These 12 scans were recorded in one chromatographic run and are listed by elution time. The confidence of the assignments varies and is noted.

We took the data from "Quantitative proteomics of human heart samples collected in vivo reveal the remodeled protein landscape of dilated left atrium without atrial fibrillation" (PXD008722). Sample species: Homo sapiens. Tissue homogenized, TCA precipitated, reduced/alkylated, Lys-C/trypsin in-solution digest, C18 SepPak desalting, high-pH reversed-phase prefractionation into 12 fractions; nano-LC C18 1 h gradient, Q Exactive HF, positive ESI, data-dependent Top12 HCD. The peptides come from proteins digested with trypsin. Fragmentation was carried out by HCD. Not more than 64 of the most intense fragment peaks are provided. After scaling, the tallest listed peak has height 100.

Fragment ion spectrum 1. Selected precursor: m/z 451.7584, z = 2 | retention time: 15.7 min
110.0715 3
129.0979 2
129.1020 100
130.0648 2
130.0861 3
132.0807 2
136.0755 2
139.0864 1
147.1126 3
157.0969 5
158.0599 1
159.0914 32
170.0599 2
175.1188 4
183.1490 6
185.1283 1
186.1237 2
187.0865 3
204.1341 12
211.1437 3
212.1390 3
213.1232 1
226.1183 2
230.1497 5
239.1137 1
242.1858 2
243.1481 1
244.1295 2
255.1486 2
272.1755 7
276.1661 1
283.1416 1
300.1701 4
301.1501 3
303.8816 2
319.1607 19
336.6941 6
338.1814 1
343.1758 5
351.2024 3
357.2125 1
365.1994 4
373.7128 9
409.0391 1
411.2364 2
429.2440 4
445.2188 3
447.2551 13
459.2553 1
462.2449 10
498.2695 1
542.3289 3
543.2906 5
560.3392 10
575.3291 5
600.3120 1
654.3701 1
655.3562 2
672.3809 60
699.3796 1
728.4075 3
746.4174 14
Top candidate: GVWLKN[Deamidated]GK
Assignment confidence: 99%
Modified residues: deamidation on N6
Organism: Homo sapiens
Precursor neutral mass: 901.502 Da
Fragment annotation: {"129.10": "a2", "159.09": "immonium W", "319.16": "y3", "746.42": "y6", "447.26": "y4", "204.13": "y2", "560.34": "y5", "373.71": "y6^2", "272.18": "int WL-CO", "343.18": "b3", "543.29": "int WLKN[Deamidated]", "157.10": "b2", "429.24": "y4-H2O", "300.17": "int WL", "365.20": "y6-NH3^2", "147.11": "y1", "130.09": "y1-NH3", "301.15": "y3-H2O", "242.19": "int LK", "244.13": "int KN[Deamidated]", "186.12": "y2-H2O", "357.21": "int LKN[Deamidated]", "699.38": "b6", "139.09": "b2-H2O"}

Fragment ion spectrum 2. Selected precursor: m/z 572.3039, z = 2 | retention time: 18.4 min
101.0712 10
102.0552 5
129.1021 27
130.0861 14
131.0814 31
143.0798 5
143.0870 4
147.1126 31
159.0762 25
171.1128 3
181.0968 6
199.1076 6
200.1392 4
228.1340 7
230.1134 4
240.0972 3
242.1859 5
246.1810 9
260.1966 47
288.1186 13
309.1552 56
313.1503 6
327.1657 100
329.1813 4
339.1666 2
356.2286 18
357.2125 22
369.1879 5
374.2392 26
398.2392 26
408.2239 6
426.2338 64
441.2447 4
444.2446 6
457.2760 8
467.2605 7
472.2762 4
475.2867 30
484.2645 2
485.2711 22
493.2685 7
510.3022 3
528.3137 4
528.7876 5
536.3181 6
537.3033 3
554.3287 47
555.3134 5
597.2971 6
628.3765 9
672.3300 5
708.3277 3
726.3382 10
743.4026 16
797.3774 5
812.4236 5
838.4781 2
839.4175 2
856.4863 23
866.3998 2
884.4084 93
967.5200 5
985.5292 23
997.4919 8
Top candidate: SAELDRPDIK
Assignment confidence: 99%
Modified residues: none
Organism: Homo sapiens
Precursor neutral mass: 1142.593 Da
Fragment annotation: {"884.41": "b8", "260.20": "y2", "147.11": "y1", "131.08": "a2", "129.10": "y1-H2O", "159.08": "b2", "856.49": "y7", "985.53": "y8", "357.21": "y3-H2O", "743.40": "y6", "130.09": "y1-NH3", "288.12": "b3", "628.38": "y5", "997.49": "b9", "493.27": "y8^2", "102.06": "immonium E", "672.33": "b6", "242.19": "y2-H2O", "528.79": "y9^2", "967.52": "y8-H2O", "369.19": "int DRP", "472.28": "y4", "484.26": "y8-H2O^2", "866.40": "b8-H2O", "838.48": "y7-H2O"}

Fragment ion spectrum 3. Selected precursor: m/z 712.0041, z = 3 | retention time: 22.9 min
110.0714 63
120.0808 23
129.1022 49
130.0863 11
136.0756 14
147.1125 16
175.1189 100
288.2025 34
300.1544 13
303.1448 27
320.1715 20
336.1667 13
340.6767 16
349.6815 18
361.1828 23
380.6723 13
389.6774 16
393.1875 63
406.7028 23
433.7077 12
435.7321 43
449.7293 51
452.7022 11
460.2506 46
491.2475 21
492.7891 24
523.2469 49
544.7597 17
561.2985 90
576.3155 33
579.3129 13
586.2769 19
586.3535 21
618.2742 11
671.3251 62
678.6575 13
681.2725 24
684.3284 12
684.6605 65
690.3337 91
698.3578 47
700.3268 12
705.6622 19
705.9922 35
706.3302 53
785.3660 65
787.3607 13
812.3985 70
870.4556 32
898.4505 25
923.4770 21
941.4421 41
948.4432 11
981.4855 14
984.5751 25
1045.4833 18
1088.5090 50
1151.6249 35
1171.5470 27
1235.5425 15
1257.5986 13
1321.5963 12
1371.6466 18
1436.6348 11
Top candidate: YRHVDNIM[Oxidation]FENHTVADR via the M+1 peak
Assignment confidence: 99%
Modified residues: oxidation on M8
Organism: Homo sapiens
Precursor neutral mass: 2132.990 Da (M+1 peak)
Fragment annotation: {"175.12": "y1", "690.33": "precursor-CH4SO^3", "561.30": "y5", "812.40": "y7", "785.37": "b6", "110.07": "immonium H", "393.19": "b6^2", "671.33": "b5", "706.33": "precursor-NH3^3 M+1", "449.73": "b7^2", "1088.51": "y9", "523.25": "b8^2", "698.36": "y6", "460.25": "y4", "941.44": "y8", "705.99": "precursor-NH3^3", "870.46": "a7", "303.14": "b2-NH3", "1171.55": "y10-CH4SO", "898.45": "b7", "120.08": "immonium F", "406.70": "y7^2", "361.18": "y3", "320.17": "b2", "705.66": "precursor-H2O^3", "586.28": "y10-CH4SO^2", "1371.65": "b11-CH4SO", "349.68": "y6^2", "1045.48": "b8", "544.76": "y9^2", "340.68": "y6-H2O^2", "1235.54": "y10", "981.49": "b8-CH4SO", "136.08": "immonium Y", "336.17": "b5^2", "1257.60": "b10-CH4SO", "1321.60": "b10", "618.27": "y10^2"}

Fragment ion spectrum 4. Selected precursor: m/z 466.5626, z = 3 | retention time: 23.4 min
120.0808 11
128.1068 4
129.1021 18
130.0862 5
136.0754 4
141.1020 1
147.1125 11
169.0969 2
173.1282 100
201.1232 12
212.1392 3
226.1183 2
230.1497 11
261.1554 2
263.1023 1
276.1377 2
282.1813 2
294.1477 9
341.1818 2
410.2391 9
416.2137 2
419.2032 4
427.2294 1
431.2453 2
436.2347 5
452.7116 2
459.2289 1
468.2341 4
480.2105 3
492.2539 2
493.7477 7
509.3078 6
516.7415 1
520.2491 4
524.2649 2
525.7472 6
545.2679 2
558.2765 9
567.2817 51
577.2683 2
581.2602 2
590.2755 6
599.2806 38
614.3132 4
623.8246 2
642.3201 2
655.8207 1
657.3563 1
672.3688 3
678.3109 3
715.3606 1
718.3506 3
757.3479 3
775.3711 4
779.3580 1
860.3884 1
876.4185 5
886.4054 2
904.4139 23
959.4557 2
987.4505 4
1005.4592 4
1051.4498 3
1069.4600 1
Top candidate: SLFDRTPTGEM[Oxidation]K
Assignment confidence: 99%
Modified residues: oxidation on M11
Organism: Homo sapiens
Precursor neutral mass: 1396.666 Da
Fragment annotation: {"173.13": "a2", "567.28": "y10-CH4SO^2", "599.28": "y10^2", "129.10": "y1-H2O", "201.12": "b2", "120.08": "immonium F", "230.15": "y2-CH4SO", "147.11": "y1", "294.15": "y2", "493.75": "y9-CH4SO^2", "590.28": "y10-H2O^2", "525.75": "y9^2", "130.09": "y1-NH3", "436.23": "y8-CH4SO^2", "468.23": "y8^2", "419.20": "int FDR", "520.25": "int FDRT", "614.31": "y6-CH4SO", "678.31": "y6", "480.21": "y4", "581.26": "y5", "416.21": "y4-CH4SO", "623.82": "y11-CH4SO^2", "276.14": "y2-H2O", "516.74": "y9-H2O^2", "715.36": "y7-CH4SO", "655.82": "y11^2", "779.36": "y7", "459.23": "y8-H2O^2", "263.10": "int FD"}

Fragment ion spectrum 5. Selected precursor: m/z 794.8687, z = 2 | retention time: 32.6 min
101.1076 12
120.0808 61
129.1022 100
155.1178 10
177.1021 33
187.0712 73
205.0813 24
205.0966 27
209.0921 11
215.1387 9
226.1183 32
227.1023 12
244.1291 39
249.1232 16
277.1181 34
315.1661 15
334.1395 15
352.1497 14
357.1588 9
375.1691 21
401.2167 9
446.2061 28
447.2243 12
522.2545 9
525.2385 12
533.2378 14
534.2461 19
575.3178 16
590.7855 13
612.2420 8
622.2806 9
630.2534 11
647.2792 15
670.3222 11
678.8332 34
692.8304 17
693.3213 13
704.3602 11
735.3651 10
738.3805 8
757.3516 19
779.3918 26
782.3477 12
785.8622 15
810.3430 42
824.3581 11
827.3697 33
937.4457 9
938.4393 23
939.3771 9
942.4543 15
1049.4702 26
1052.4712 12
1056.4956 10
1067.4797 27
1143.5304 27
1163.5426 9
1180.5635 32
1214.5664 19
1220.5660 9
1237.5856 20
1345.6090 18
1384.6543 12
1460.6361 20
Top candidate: KDMASNYKELGFQ[Deamidated]G
Assignment confidence: 99%
Modified residues: deamidation on Q13
Organism: Homo sapiens
Precursor neutral mass: 1587.723 Da
Fragment annotation: {"187.07": "y2-H2O", "120.08": "immonium F", "810.34": "b7", "244.13": "b2", "277.12": "int FQ[Deamidated]", "177.10": "int GF-CO", "226.12": "b2-H2O", "1180.56": "b10", "446.21": "b4", "1067.48": "b9", "1143.53": "y10", "205.10": "int GF", "779.39": "y7", "1049.47": "b9-H2O", "205.08": "y2", "938.44": "b8", "375.17": "b3", "1237.59": "b11", "1460.64": "y13", "1214.57": "y11", "534.25": "b9^2", "757.35": "b13^2", "1345.61": "y12", "692.83": "b12^2", "249.12": "int FQ[Deamidated]-CO", "334.14": "y3-H2O", "785.86": "precursor-H2O^2", "647.28": "b6", "942.45": "y8", "352.15": "y3", "533.24": "b5", "590.79": "b10^2", "101.11": "a1", "447.22": "int ELGF", "227.10": "b2-NH3", "782.35": "a7", "525.24": "b9-H2O^2", "1384.65": "b12", "630.25": "b6-NH3", "1056.50": "y9", "357.16": "b3-H2O", "522.25": "y5", "1220.57": "b11-NH3", "1163.54": "b10-NH3"}

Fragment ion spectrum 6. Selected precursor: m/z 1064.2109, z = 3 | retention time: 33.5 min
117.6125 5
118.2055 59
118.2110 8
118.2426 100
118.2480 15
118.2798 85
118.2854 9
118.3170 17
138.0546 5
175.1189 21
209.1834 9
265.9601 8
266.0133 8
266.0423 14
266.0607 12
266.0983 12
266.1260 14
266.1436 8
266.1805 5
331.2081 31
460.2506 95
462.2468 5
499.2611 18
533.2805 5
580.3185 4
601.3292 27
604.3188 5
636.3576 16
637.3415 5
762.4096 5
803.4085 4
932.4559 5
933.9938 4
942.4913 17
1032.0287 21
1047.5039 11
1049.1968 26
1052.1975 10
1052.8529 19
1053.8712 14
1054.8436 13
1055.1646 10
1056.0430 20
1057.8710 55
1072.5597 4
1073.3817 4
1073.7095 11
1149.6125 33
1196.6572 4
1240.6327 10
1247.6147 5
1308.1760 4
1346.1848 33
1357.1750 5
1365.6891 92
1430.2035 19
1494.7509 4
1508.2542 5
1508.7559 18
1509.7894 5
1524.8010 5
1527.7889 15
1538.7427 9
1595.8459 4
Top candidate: GSPTRPNPPVRNLHQSGFSLSGTQVDEGVR via the M+1 peak
Assignment confidence: 90%
Modified residues: none
Organism: Homo sapiens
Precursor neutral mass: 3189.611 Da (M+1 peak)
Fragment annotation: {"460.25": "y4", "1365.69": "b26^2", "1057.87": "precursor-H2O^3", "1346.18": "y25^2", "331.21": "y3", "175.12": "y1", "1430.20": "b27^2", "499.26": "b5", "1508.76": "b29^2 M+1", "1047.50": "y10", "1240.63": "y23^2", "1538.74": "y15", "1357.18": "b26-NH3^2", "1247.61": "y12", "1508.25": "b29^2", "637.34": "b12^2", "762.41": "b14^2", "1308.18": "b25^2", "580.32": "b11^2"}

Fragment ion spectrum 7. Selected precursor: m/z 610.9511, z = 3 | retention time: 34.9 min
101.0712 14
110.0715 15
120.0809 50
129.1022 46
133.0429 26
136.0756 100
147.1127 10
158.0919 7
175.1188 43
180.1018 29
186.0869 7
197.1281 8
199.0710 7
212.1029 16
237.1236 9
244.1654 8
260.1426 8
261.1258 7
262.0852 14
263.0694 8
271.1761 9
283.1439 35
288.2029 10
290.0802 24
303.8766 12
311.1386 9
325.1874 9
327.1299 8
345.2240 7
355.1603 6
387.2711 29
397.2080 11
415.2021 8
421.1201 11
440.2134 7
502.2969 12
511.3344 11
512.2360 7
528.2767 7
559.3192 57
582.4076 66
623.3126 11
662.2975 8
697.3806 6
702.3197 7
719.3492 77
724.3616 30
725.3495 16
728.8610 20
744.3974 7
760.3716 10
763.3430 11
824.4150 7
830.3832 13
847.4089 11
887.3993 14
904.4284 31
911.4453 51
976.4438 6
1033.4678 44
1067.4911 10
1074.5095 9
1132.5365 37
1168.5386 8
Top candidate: C[Carbamidomethyl]EMKITYGQC[Carbamidomethyl]GDVLR via the M+1 peak
Assignment confidence: 99%
Modified residues: carbamidomethylation on C1 and carbamidomethylation on C10
Organism: Homo sapiens
Precursor neutral mass: 1829.831 Da (M+1 peak)
Fragment annotation: {"136.08": "immonium Y", "719.35": "y6", "559.32": "y5", "175.12": "y1", "904.43": "y8", "387.27": "y3", "133.04": "a1", "290.08": "b2", "887.40": "y8-NH3", "101.07": "immonium Q", "262.09": "a2", "830.38": "y7-NH3", "502.30": "y4", "421.12": "b3", "763.34": "b6", "847.41": "y7", "288.20": "y2", "1067.49": "y9", "271.18": "y2-NH3", "260.14": "int MK", "662.30": "b5", "1168.54": "y10", "415.20": "y7-H2O^2", "702.32": "y6-NH3", "186.09": "int GQ", "158.09": "y1-NH3"}

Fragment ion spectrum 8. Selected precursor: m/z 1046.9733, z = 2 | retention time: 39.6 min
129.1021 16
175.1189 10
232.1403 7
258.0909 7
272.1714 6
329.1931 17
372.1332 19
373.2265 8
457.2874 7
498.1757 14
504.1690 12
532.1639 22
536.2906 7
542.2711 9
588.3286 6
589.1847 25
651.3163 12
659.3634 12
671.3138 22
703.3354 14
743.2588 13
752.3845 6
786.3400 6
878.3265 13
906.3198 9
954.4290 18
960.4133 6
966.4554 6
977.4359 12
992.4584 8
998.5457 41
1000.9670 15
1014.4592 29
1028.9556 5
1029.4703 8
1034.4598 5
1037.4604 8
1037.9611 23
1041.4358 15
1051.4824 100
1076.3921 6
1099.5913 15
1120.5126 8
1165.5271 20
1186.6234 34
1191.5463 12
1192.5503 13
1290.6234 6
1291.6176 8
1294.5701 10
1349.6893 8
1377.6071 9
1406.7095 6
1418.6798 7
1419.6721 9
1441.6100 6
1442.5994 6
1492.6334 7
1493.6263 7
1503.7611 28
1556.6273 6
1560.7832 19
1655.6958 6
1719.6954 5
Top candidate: KMLYDM[Oxidation]ENPPADEYFGR via the M+1 peak
Assignment confidence: 90%
Modified residues: oxidation on M6
Organism: Homo sapiens
Precursor neutral mass: 2091.932 Da (M+1 peak)
Fragment annotation: {"1051.48": "y9", "1014.46": "precursor-CH4SO^2", "1037.96": "precursor-H2O^2 M+1", "671.31": "y5", "1165.53": "y10", "954.43": "y8", "1041.44": "b8", "651.32": "b5", "977.44": "b8-CH4SO", "1294.57": "y11", "175.12": "y1", "1377.61": "y12-CH4SO", "542.27": "y4", "1037.46": "precursor-H2O^2", "373.23": "b3", "1493.63": "y13-CH4SO M+1", "1492.63": "y13-CH4SO", "232.14": "y2", "536.29": "b4", "1441.61": "y12", "786.34": "y6", "1556.63": "y13", "1655.70": "y14-CH4SO", "1719.70": "y14", "1034.46": "y9-NH3"}

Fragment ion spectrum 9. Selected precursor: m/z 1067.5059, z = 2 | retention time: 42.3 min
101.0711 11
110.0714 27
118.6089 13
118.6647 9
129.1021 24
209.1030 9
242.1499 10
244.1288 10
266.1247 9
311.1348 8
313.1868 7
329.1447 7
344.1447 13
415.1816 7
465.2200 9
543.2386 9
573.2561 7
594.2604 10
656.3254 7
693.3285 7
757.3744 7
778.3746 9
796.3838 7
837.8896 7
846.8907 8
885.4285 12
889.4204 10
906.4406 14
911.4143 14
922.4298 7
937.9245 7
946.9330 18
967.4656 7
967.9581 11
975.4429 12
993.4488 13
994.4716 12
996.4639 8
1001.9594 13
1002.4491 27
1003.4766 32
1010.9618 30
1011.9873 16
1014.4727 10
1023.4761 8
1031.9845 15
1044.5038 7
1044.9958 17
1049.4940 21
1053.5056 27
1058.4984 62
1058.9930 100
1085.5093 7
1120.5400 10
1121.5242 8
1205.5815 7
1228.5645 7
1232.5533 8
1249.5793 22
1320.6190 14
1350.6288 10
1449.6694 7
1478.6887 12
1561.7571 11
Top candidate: not identified
Precursor neutral mass: 2132.997 Da

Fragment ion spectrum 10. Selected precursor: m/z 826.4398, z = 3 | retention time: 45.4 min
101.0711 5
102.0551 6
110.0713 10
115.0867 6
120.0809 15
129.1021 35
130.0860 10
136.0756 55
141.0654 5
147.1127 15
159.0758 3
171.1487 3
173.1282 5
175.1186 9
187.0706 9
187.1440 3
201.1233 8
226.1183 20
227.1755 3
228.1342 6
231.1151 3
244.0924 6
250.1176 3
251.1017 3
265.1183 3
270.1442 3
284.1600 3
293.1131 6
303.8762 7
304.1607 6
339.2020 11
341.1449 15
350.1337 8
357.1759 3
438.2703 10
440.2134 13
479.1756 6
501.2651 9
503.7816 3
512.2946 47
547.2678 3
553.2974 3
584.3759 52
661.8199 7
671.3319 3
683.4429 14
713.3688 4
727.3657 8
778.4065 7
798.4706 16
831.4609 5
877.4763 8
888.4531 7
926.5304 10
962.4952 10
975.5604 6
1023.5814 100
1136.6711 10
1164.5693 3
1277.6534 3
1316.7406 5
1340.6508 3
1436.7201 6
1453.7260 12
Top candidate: ADYEKNKLNYTLPQDVPQLVK via the M+1 peak
Assignment confidence: 99%
Modified residues: none
Organism: Homo sapiens
Precursor neutral mass: 2476.298 Da (M+1 peak)
Fragment annotation: {"1023.58": "y9", "136.08": "immonium Y", "584.38": "y5", "512.29": "y9^2", "129.10": "y1-H2O", "226.12": "int PQ", "798.47": "y7", "147.11": "y1", "341.14": "int PQD", "683.44": "y6", "440.21": "int PQDV", "1453.73": "b12", "339.20": "int LPQ", "438.27": "int VPQL", "1136.67": "y10", "926.53": "y8", "962.50": "b8", "130.09": "y1-NH3", "187.07": "b2", "727.37": "b12^2", "350.13": "b3", "661.82": "b11-H2O^2", "244.09": "int QD", "228.13": "int LN", "102.06": "immonium E", "293.11": "int YE", "479.18": "b4", "101.07": "immonium Q", "265.12": "int YT", "159.08": "a2", "1340.65": "b11", "503.78": "y9-NH3^2"}

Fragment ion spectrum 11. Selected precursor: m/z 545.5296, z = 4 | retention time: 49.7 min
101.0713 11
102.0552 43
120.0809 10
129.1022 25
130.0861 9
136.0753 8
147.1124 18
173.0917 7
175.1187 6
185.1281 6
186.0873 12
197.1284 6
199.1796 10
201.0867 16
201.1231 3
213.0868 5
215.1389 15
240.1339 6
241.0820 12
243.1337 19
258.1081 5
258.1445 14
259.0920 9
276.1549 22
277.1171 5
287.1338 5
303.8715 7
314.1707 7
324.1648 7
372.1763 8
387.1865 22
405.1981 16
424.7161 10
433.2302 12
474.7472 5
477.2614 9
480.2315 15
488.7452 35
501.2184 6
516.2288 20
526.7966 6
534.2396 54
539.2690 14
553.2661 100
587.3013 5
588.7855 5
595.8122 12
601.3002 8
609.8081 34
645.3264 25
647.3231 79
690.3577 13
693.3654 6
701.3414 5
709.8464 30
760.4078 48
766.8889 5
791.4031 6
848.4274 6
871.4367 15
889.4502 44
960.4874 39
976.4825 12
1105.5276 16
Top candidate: KRFEETGQELAELLEEEK via the M+1 peak
Assignment confidence: 99%
Modified residues: none
Organism: Homo sapiens
Precursor neutral mass: 2178.089 Da (M+1 peak)
Fragment annotation: {"553.27": "b9^2", "647.32": "y5", "534.24": "y4", "760.41": "y6", "889.45": "y7", "102.06": "immonium E", "960.49": "y8", "488.75": "b8^2", "609.81": "b10^2", "709.85": "b12^2", "129.10": "y1-H2O", "645.33": "b11^2", "276.15": "y2", "387.19": "y3-H2O", "516.23": "y4-H2O", "243.13": "int EL", "147.11": "y1", "201.09": "int AE", "1105.53": "b9", "405.20": "y3", "215.14": "int EL-CO", "480.23": "b8-NH3^2", "871.44": "y7-H2O", "258.14": "y2-H2O", "690.36": "b5", "241.08": "int EE-H2O", "976.48": "b8", "186.09": "int GQ", "101.07": "immonium Q", "424.72": "b7^2", "120.08": "immonium F", "130.09": "y1-NH3", "259.09": "int EE", "601.30": "b10-NH3^2", "372.18": "int LEE", "324.16": "y5^2", "314.17": "int ELA", "173.09": "int AE-CO", "185.13": "int LA", "791.40": "b6", "848.43": "b7", "501.22": "int LEEE", "287.13": "int TGQ", "258.11": "int QE", "701.34": "b12-NH3^2", "277.12": "int FE"}

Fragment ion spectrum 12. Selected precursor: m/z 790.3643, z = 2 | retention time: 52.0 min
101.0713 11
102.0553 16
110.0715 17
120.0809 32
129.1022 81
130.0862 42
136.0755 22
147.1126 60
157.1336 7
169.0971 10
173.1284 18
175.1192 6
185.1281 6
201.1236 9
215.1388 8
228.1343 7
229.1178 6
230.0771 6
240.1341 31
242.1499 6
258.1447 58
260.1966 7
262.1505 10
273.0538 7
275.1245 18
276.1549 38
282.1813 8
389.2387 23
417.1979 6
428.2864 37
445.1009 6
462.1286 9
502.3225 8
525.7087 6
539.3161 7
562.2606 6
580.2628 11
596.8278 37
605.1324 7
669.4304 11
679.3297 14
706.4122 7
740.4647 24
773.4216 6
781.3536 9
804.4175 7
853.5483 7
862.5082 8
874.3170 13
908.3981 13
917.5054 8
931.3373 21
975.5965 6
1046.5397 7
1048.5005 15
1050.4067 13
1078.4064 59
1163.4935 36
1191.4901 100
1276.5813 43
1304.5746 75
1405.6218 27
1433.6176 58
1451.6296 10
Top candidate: C[Pyro-carbamidomethyl]EDGC[Carbamidomethyl]IRGFLLEK
Assignment confidence: 75%
Precursor neutral mass: 1578.714 Da
Fragment annotation: {"1191.49": "b10", "129.10": "y1-H2O", "1304.57": "b11", "147.11": "y1", "1078.41": "b9", "258.14": "y2-H2O", "1433.62": "b12", "1276.58": "a11", "130.09": "y1-NH3", "276.15": "y2", "596.83": "y10^2", "1163.49": "a10", "120.08": "immonium F", "1405.62": "a12", "389.24": "y3", "931.34": "b8", "102.06": "immonium E", "874.32": "b7", "1050.41": "a9", "462.13": "int EDGC[Carbamidomethyl]", "781.35": "precursor-H2O^2", "502.32": "y4", "862.51": "y7", "273.05": "b2", "706.41": "y6", "605.13": "b5", "975.60": "y8", "445.10": "b4"}